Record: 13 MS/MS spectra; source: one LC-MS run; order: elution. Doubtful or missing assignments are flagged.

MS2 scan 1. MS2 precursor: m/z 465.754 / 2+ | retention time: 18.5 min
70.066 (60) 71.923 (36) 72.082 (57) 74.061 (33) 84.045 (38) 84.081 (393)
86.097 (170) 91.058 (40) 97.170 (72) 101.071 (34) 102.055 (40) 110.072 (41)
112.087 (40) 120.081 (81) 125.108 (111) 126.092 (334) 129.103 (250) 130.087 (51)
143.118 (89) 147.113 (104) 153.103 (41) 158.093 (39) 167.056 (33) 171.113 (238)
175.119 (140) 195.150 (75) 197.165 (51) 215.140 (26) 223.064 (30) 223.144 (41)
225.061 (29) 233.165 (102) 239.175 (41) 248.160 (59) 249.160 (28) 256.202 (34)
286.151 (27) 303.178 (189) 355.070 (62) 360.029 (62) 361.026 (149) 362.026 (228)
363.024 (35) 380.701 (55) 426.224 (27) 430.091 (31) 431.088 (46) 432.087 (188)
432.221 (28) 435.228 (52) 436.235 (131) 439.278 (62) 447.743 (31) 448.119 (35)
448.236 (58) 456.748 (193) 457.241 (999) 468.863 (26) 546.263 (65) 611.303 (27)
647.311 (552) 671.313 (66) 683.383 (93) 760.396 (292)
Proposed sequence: (ac)-KLTNEQR
Probability correct: 90%
Competing matches: none
Peak identities: 74.061 [Imm-T] | 84.045 [Imm-E-H2O] | 84.081 [Imm-K-NH3] | 86.097 [Imm-L/I] | 101.071 [Imm-Q] | 102.055 [Imm-E] | 112.087 [Imm-R-NH3] | 143.118 [a1] | 158.093 [y1-NH3] | 171.113 [b1] | 175.119 [y1] | 215.140 [int LT] | 256.202 [a2] | 286.151 [y2-NH3] | 303.178 [y2] | 380.701 [y6²⁺] | 432.221 [y3] | 456.748 [parent-H2O²⁺] | 457.241 [parent-NH3²⁺] | 546.263 [y4] | 611.303 [b5-NH3] | 647.311 [y5] | 760.396 [y6]

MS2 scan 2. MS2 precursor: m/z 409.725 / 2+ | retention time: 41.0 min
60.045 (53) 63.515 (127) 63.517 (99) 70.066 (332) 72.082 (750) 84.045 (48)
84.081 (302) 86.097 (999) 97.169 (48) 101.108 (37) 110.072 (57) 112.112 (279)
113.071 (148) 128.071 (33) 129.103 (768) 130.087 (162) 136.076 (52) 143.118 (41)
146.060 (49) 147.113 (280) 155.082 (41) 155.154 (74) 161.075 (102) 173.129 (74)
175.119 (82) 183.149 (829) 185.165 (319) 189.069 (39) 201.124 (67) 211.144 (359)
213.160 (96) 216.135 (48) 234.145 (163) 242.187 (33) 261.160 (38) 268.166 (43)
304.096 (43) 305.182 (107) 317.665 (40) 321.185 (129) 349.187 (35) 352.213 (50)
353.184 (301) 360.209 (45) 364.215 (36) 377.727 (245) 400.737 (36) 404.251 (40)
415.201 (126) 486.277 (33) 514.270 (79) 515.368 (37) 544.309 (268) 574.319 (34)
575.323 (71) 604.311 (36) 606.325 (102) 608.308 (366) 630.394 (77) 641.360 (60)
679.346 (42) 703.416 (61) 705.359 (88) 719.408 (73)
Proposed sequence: (+26)-LAGM(ox)VASK
Probability correct: 85%
Competing matches: something else (15%)
Peak identities: 60.045 [Imm-S] | 72.082 [Imm-V] | 84.081 [Imm-K-NH3] | 86.097 [Imm-L/I] | 101.108 [Imm-K] | 112.112 [a1] | 129.103 [y1-H2O] | 130.087 [y1-NH3] | 147.113 [y1] | 183.149 [a2] | 211.144 [b2] | 216.135 [y2-H2O] | 234.145 [y2] | 268.166 [b3] | 305.182 [y3] | 377.727 [parent-CH4SO²⁺] | 404.251 [y4] | 415.201 [b4] | 486.277 [a5] | 514.270 [b5] | 544.309 [y6-CH4SO] | 608.308 [y6] | 679.346 [y7]

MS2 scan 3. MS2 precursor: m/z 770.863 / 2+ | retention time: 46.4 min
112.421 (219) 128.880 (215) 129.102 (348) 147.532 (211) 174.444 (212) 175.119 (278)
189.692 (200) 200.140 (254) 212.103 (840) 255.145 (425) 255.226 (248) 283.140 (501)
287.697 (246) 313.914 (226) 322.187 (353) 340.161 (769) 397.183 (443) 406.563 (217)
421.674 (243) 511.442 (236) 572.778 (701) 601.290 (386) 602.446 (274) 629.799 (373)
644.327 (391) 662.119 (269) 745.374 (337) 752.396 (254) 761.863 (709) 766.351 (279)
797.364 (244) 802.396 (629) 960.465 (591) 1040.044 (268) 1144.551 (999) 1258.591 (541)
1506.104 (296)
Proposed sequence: (+26)-AGGAGGPSGTGTGGAHFR
Probability correct: 90%
Competing matches: none
Peak identities: 175.119 [y1] | 212.103 [b3] | 255.145 [a4] | 283.140 [b4] | 322.187 [y2] | 340.161 [b5] | 397.183 [b6] | 572.778 [y12²⁺] | 601.290 [y13²⁺] | 629.799 [y14²⁺] | 644.327 [y6] | 745.374 [y7] | 761.863 [parent-H2O²⁺] | 802.396 [y8] | 960.465 [y10] | 1144.551 [y12] | 1258.591 [y14]

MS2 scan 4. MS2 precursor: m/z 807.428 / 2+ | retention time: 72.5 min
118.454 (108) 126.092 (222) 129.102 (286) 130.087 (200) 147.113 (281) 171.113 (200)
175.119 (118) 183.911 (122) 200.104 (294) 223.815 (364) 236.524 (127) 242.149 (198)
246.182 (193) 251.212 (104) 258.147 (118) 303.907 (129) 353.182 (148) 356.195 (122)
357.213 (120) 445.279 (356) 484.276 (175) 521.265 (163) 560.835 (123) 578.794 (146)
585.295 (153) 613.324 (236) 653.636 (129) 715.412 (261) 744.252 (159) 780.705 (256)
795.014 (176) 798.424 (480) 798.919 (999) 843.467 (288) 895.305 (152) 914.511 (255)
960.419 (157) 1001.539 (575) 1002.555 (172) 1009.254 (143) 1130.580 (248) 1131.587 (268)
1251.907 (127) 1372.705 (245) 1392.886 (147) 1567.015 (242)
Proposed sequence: (ac)-KAELESAQAAQAQVK
Probability correct: 85%
Competing matches: something else (15%)
Peak identities: 129.102 [y1-H2O] | 130.087 [y1-NH3] | 147.113 [y1] | 171.113 [b1] | 200.104 [int AQ] | 242.149 [b2] | 246.182 [y2] | 353.182 [b3-H2O] | 357.213 [y3-NH3] | 445.279 [y4] | 484.276 [b4] | 521.265 [b10²⁺] | 585.295 [b11²⁺] | 613.324 [b5] | 715.412 [y7] | 798.424 [parent-H2O²⁺] | 798.919 [parent-NH3²⁺] | 843.467 [y8] | 914.511 [y9] | 1001.539 [y10] | 1130.580 [y11] | 1131.587 [y11 13C] | 1372.705 [y13]

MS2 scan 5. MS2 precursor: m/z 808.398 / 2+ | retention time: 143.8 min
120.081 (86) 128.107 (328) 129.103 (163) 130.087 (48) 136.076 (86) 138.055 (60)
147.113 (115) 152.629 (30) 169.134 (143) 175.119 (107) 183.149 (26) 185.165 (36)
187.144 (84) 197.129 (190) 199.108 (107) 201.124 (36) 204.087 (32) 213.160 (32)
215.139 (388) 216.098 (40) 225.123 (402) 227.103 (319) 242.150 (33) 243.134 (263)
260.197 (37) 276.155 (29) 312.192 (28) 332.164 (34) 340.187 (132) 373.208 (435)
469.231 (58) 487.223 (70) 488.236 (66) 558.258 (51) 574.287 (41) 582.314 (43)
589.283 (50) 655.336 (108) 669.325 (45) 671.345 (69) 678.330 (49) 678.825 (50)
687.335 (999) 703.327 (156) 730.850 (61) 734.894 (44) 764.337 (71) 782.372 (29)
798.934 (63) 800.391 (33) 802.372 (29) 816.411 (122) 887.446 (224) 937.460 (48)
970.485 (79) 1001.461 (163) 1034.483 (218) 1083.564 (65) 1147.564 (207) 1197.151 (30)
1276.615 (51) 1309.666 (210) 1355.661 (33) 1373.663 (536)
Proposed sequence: (ac)-LSPELM(ox)ALNTDPEK
Probability correct: 80%
Competing matches: something else (20%)
Peak identities: 128.107 [a1] | 129.103 [y1-H2O] | 130.087 [y1-NH3] | 147.113 [y1] | 199.108 [int PE-CO] | 215.139 [a2] | 216.098 [int NT] | 225.123 [b2-H2O] | 227.103 [int PE] | 243.134 [b2] | 276.155 [y2] | 312.192 [a3] | 332.164 [int LM(ox)A] | 340.187 [b3] | 373.208 [y3] | 469.231 [b4] | 487.223 [int PELM(ox)] | 488.236 [y4] | 558.258 [int PELM(ox)A] | 574.287 [y10²⁺] | 582.314 [b5] | 589.283 [y5] | 655.336 [y12-CH4SO²⁺] | 671.345 [int PELM(ox)AL] | 678.330 [y12-H2O²⁺] | 678.825 [y12-NH3²⁺] | 687.335 [y12²⁺] | 703.327 [y6] | 730.850 [y13²⁺] | 782.372 [b7-H2O] | 800.391 [b7] | 816.411 [y7] | 887.446 [y8] | 970.485 [y9-CH4SO] | 1034.483 [y9] | 1083.564 [y10-CH4SO] | 1147.564 [y10] | 1276.615 [y11] | 1309.666 [y12-CH4SO] | 1355.661 [y12-H2O] | 1373.663 [y12]

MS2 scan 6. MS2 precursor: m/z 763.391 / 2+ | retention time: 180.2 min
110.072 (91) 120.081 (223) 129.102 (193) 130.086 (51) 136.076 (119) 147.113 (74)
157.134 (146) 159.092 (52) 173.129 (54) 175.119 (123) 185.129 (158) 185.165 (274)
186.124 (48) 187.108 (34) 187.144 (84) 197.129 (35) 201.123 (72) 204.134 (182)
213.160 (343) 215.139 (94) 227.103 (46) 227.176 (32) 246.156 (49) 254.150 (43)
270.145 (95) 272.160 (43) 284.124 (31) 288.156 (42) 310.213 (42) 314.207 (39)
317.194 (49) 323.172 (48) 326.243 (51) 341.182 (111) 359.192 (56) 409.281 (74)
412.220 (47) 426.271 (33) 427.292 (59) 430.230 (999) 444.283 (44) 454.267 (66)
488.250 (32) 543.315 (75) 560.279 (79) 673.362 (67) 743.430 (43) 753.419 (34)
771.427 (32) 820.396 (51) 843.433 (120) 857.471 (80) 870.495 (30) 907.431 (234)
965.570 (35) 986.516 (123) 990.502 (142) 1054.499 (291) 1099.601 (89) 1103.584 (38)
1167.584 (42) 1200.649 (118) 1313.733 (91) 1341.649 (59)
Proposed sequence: ALSSLFSM(ox)LNQ(deam)AAR
Probability correct: 65%
Competing matches: ALSSLFSM(ox)LN(deam)QAAR (30%)
Positional isomers that this scan does not fully resolve.
Peak identities under the best match: 120.081 [Imm-F] | 157.134 [a2] | 175.119 [y1] | 185.129 [b2] | 246.156 [y2] | 254.150 [b3-H2O] | 270.145 [int LSS-H2O] | 272.160 [b3] | 288.156 [int LSS] | 317.194 [y3] | 341.182 [b4-H2O] | 359.192 [b4] | 454.267 [b5-H2O] | 560.279 [y5] | 673.362 [y6] | 820.396 [y7] | 843.433 [y8-CH4SO] | 907.431 [y8] | 990.502 [y9-CH4SO] | 1054.499 [y9] | 1103.584 [y10-CH4SO] | 1167.584 [y10] | 1341.649 [y12]

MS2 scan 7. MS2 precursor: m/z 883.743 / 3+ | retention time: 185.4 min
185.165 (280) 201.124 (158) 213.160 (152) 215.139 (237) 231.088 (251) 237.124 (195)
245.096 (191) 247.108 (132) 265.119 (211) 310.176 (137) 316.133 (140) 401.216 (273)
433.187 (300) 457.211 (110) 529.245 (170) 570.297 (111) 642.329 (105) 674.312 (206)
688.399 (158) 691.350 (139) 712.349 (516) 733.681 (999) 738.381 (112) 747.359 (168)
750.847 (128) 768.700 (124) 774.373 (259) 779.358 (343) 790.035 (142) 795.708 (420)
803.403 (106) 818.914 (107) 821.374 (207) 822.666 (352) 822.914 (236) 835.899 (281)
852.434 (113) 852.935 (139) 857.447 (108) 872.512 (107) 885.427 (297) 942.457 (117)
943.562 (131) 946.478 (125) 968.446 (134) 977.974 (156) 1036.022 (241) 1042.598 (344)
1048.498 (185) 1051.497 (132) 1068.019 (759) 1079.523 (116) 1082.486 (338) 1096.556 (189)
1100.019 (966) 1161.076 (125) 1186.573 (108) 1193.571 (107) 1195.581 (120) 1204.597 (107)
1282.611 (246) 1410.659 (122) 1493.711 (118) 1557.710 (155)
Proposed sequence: YTWPM(ox)ANVLGPAM(diox)HYDTVLMYK
Probability correct: 20%
Competing matches: YTWPM(ox)ANVLGPAMHYDTVLM(diox)YK (15%); something else (65%)
Positional isomers that this scan does not fully resolve.
Peak identities under the best match: 237.124 [a2] | 247.108 [b2-H2O] | 265.119 [b2] | 310.176 [y2] | 316.133 [int PM(ox)A] | 433.187 [b3-H2O] | 529.245 [int PM(ox)ANV] | 642.329 [int PM(ox)ANVL] | 733.681 [y19³⁺] | 750.847 [y12²⁺] | 779.358 [y13²⁺] | 795.708 [y20³⁺] | 835.899 [y14²⁺] | 885.427 [y15²⁺] | 942.457 [y16²⁺] | 977.974 [y17²⁺] | 1051.497 [y18²⁺] | 1068.019 [y19-CH4SO²⁺] | 1100.019 [y19²⁺] | 1557.710 [y13]

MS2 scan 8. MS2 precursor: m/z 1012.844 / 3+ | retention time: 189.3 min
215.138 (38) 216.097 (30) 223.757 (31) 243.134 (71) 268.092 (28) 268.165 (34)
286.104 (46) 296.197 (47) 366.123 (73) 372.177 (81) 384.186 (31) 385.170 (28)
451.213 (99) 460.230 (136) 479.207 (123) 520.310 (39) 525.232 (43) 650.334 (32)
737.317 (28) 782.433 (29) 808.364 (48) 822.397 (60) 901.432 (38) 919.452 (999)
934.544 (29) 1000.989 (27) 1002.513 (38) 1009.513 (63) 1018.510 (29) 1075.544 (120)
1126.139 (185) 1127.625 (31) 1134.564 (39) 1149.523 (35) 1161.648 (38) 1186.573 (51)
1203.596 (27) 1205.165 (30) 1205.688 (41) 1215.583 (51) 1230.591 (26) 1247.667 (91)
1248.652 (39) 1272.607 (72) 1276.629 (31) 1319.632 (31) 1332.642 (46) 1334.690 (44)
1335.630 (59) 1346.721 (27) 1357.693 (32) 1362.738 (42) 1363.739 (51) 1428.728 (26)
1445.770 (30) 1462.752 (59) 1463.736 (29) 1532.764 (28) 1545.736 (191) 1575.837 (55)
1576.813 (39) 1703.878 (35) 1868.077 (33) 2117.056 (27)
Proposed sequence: IEEINLDVHAISQLQEQGVPPTNDTFK at M+1
Probability correct: 50%
Competing matches: IEEINLDVHAISQLQ(deam)EQGVPPTNDTFK (25%); IEEINLDVHAISQ(deam)LQEQGVPPTNDTFK (10%)
Peak identities under the best match: 215.138 [a2] | 216.097 [int SQ] | 243.134 [b2] | 372.177 [b3] | 460.230 [y8²⁺] | 525.232 [int PPTND] | 822.397 [y7] | 901.432 [y8-H2O] | 919.452 [y8] | 1000.989 [b18-NH3²⁺] | 1009.513 [b18²⁺] | 1018.510 [y9] | 1075.544 [y10] | 1134.564 [b10] | 1186.573 [y11-NH3] | 1203.596 [y11] | 1247.667 [b11] | 1332.642 [y12] | 1334.690 [b12] | 1462.752 [b13] | 1575.837 [b14] | 1703.878 [b15] | 2117.056 [b19]

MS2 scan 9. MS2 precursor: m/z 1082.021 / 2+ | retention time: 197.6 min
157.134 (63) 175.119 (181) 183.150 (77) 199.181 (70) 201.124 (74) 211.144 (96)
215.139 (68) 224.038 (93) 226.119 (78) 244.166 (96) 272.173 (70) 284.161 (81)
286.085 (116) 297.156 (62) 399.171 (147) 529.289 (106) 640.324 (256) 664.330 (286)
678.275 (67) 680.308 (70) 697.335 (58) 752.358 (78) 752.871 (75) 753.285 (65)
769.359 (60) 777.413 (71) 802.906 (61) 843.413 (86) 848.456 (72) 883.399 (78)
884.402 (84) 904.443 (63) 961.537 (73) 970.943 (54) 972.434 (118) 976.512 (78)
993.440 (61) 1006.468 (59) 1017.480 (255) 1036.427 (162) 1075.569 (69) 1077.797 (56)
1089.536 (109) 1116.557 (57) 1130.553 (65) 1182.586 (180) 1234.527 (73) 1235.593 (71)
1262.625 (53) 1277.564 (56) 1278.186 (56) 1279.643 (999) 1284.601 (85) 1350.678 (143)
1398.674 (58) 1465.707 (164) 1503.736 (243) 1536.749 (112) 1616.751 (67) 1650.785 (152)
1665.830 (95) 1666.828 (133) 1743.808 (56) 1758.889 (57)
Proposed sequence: GC(nem)ILNADAPPLEENAPWAR at M+1
Probability correct: 99%
Competing matches: none
Peak identities: 175.119 [y1] | 183.150 [int PL-CO] | 211.144 [int PL] | 286.085 [b2] | 399.171 [b3] | 529.289 [y4] | 640.324 [y11²⁺] | 680.308 [b6-NH3] | 697.335 [b6] | 843.413 [y7] | 883.399 [b8] | 884.402 [b8 13C] | 1182.586 [y10] | 1262.625 [y11-NH3] | 1279.643 [y11] | 1350.678 [y12] | 1465.707 [y13] | 1536.749 [y14] | 1650.785 [y15]

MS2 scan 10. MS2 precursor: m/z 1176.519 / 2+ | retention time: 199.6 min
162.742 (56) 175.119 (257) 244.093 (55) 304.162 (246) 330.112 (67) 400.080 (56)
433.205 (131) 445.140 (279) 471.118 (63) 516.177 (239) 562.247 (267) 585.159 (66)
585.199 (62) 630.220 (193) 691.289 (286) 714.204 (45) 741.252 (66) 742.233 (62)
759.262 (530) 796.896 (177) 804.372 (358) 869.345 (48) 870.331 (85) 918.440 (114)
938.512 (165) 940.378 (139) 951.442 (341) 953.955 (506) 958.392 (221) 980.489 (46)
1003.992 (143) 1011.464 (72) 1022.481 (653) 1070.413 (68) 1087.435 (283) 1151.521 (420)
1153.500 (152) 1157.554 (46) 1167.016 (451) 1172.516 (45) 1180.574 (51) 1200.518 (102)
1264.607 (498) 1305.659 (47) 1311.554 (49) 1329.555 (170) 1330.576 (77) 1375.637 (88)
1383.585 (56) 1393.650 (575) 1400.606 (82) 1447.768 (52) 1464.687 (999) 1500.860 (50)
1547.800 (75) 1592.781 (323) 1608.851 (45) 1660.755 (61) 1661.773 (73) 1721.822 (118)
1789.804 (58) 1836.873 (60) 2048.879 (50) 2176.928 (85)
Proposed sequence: C(nem)TDANEKAELEAFLEEEER at M+1
Probability correct: 99%
Competing matches: none
Peak identities: 175.119 [y1] | 244.093 [int NE] | 304.162 [y2] | 330.112 [b2] | 433.205 [y3] | 445.140 [b3] | 516.177 [b4] | 562.247 [y4] | 630.220 [b5] | 691.289 [y5] | 741.252 [b6-H2O] | 742.233 [b6-NH3] | 759.262 [b6] | 796.896 [y13²⁺] | 804.372 [y6] | 869.345 [b7-H2O] | 870.331 [b7-NH3] | 918.440 [y15²⁺] | 940.378 [b8-H2O] | 951.442 [y7] | 953.955 [y16²⁺] | 958.392 [b8] | 1011.464 [y17²⁺] | 1022.481 [y8] | 1070.413 [b9-NH3] | 1087.435 [b9] | 1151.521 [y9] | 1167.016 [parent-H2O²⁺] | 1200.518 [b10] | 1264.607 [y10] | 1311.554 [b11-H2O] | 1329.555 [b11] | 1375.637 [y11-H2O] | 1383.585 [b12-NH3] | 1393.650 [y11] | 1400.606 [b12] | 1464.687 [y12] | 1592.781 [y13] | 1660.755 [b14] | 1721.822 [y14] | 1789.804 [b15] | 2176.928 [b18]

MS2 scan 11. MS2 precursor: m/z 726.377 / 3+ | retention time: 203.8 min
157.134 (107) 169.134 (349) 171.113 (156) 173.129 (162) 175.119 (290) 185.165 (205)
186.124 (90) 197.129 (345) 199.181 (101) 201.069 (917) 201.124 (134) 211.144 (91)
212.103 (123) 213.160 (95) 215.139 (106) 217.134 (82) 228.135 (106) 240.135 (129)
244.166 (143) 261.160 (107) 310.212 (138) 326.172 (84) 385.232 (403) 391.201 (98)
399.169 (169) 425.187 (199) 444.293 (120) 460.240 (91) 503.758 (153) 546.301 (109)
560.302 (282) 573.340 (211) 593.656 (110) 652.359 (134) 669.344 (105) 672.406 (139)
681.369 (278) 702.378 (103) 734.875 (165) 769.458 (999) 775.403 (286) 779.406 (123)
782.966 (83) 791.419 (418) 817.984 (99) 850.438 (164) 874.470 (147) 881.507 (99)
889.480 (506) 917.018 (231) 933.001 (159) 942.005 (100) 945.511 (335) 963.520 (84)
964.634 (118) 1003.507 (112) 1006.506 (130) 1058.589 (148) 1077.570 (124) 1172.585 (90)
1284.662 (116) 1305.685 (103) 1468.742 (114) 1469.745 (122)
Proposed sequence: GLC(nem)PVIYDINLAYRPTDK at M+1
Probability correct: 99%
Competing matches: none
Peak identities: 171.113 [b2] | 310.212 [int PVI] | 399.169 [b3] | 425.187 [int C(nem)PV] | 460.240 [y4] | 669.344 [y16³⁺] | 734.875 [y12²⁺] | 779.406 [y6] | 791.419 [y13²⁺] | 850.438 [y7] | 889.480 [y15²⁺] | 945.511 [y8-H2O] | 963.520 [y8] | 1003.507 [y16²⁺] | 1006.506 [b17-H2O²⁺] | 1077.570 [y9] | 1305.685 [y11] | 1468.742 [y12] | 1469.745 [y12 13C]

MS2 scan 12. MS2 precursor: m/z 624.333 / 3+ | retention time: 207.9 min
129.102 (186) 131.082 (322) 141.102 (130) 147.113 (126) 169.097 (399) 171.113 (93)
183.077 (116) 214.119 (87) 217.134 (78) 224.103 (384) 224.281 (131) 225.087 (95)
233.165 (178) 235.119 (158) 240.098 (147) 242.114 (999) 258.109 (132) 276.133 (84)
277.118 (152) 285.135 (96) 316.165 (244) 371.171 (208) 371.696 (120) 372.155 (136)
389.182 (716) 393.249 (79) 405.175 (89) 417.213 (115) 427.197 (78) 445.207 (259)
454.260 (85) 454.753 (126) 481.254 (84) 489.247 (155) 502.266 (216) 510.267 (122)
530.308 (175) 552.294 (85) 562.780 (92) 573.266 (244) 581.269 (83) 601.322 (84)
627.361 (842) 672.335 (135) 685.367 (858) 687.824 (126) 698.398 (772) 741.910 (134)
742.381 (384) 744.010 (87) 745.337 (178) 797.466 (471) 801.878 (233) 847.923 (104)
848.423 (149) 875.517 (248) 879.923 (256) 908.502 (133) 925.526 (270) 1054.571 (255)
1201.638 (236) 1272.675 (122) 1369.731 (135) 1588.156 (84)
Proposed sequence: (ac)-AQFLPAFEQVAPHFVK
Probability correct: 75%
Competing matches: something else (25%)
Peak identities: 129.102 [y1-H2O] | 141.102 [int PA-CO] | 147.113 [y1] | 169.097 [int PA] | 171.113 [int VA] | 214.119 [a2] | 224.103 [b2-H2O] | 225.087 [b2-NH3] | 235.119 [int PH] | 240.098 [int EQ-H2O] | 242.114 [b2] | 258.109 [int EQ] | 276.133 [int QF] | 277.118 [int FE] | 285.135 [int HF] | 316.165 [int PAF] | 371.171 [b3-H2O] | 372.155 [b3-NH3] | 389.182 [b3] | 393.249 [y3] | 405.175 [int FEQ] | 445.207 [int PAFE] | 454.753 [y8-NH3²⁺] | 481.254 [int PHFV] | 502.266 [b4] | 530.308 [y4] | 573.266 [int PAFEQ] | 601.322 [y10²⁺] | 627.361 [y5] | 672.335 [int PAFEQV] | 685.367 [y12²⁺] | 698.398 [y6] | 741.910 [y13²⁺] | 797.466 [y7] | 908.502 [y8-NH3] | 925.526 [y8] | 1054.571 [y9] | 1201.638 [y10] | 1272.675 [y11] | 1369.731 [y12]

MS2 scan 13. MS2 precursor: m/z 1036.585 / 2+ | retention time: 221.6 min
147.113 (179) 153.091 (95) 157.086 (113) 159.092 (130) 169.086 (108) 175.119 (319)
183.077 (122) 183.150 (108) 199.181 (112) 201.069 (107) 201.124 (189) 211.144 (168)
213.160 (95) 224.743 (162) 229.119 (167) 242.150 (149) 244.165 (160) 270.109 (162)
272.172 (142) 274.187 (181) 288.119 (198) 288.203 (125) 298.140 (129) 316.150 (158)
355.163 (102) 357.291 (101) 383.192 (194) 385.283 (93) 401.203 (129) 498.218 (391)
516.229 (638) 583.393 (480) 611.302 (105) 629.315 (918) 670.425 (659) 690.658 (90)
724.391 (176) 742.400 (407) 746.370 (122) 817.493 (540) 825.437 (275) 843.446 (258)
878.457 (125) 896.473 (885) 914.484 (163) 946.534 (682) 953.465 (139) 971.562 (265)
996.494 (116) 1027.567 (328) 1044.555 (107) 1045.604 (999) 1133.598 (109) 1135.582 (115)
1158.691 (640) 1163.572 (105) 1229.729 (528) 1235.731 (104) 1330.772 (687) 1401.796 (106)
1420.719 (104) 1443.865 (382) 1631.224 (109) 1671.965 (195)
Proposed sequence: (ac)-SASIDILTAIVEFSPLVVR
Probability correct: 80%
Competing matches: something else (20%)
Peak identities: 175.119 [y1] | 183.077 [b2-H2O] | 183.150 [int PL-CO] | 201.124 [int SI] | 211.144 [int PL] | 213.160 [int IV] | 229.119 [int ID] | 270.109 [b3-H2O] | 274.187 [y2] | 288.119 [b3] | 298.140 [int SID-H2O] | 316.150 [int SID] | 383.192 [b4-H2O] | 401.203 [b4] | 498.218 [b5-H2O] | 516.229 [b5] | 583.393 [y5] | 611.302 [b6-H2O] | 629.315 [b6] | 670.425 [y6] | 724.391 [b7-H2O] | 742.400 [b7] | 817.493 [y7] | 825.437 [b8-H2O] | 843.446 [b8] | 896.473 [b9-H2O] | 914.484 [b9] | 946.534 [y8] | 1027.567 [b10] | 1045.604 [y9] | 1158.691 [y10] | 1229.729 [y11] | 1330.772 [y12] | 1443.865 [y13] | 1671.965 [y15]

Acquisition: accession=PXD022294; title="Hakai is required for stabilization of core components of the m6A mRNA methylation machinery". Sample organism: Drosophila melanogaster. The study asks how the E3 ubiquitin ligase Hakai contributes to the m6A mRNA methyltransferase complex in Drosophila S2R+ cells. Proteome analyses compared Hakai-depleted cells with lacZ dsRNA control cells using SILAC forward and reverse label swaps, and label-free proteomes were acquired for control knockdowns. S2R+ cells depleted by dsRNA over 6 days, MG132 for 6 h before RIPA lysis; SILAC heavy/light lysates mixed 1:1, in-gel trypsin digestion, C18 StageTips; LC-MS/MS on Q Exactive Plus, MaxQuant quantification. Sample conditions: strain: S2R+; material: cells; genotype: control knockdown (lacZ dsRNA). Proteolytic enzyme: trypsin. Tandem mass spectra were obtained on Q Exactive Plus by means of HCD fragmentation.